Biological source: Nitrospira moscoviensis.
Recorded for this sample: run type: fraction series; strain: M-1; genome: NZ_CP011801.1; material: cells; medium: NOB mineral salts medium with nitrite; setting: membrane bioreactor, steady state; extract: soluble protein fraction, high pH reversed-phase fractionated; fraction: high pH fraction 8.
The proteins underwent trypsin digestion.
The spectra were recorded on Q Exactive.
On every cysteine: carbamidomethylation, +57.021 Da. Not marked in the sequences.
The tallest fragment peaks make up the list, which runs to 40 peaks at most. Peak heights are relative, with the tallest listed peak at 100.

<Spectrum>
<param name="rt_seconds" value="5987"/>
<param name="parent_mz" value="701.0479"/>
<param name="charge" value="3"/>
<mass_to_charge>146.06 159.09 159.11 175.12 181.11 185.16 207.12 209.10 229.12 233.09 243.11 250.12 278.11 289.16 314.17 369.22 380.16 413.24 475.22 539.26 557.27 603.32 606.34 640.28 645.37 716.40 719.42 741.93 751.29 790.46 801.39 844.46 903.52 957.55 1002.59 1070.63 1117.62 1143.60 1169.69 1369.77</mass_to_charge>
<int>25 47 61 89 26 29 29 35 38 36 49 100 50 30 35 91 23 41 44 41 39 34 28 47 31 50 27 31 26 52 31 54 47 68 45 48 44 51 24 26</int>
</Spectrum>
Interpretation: NYNQVIAEVILQLKGENR - firm
Formula: C92H153N27O29; Mass error: -5.2 ppm; Cleavages seen: 12 of 17; Precursor neutral mass: 2100.122 Da
Marked peaks:
ion	m/z
y1+	175.12
int(EV)	229.12
int(NQ)	243.11
a2+	250.12
b2+	278.11
y2+	289.16
int(IAE)	314.17
int(VIAE)	413.24
y4+	475.22
y5+	603.32
y6+	716.40
y13++	741.93
y7+	844.46
y8+	957.55
y9+	1070.63
y10+	1169.69
y12+	1369.77